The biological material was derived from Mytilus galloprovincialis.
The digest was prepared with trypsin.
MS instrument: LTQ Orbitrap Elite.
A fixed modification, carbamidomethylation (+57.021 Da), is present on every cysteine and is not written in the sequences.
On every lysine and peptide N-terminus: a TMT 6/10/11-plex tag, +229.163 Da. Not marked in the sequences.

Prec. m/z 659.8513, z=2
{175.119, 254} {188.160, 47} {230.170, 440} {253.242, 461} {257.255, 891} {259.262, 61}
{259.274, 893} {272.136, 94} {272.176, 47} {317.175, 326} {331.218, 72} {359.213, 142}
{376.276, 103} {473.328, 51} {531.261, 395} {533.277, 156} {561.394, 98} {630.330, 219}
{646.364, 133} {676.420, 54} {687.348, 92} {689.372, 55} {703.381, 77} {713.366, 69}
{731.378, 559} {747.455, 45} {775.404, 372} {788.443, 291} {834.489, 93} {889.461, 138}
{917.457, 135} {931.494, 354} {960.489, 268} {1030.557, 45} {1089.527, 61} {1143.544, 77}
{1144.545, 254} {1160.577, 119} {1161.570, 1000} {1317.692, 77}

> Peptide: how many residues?
9 residues long.

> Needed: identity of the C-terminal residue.
Residue: arginine (R).

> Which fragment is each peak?
175.12 y1
689.37 y5
788.44 y6
960.49 y8
359.21 b1
531.26 b3
630.33 b4
731.38 b5
917.46 b6
272.14 y2-NH3
713.37 b5-H2O
331.22 a1
703.38 a5
889.46 a6
230.17 whole tag

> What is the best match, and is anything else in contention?
* EGDVTWINR (secure)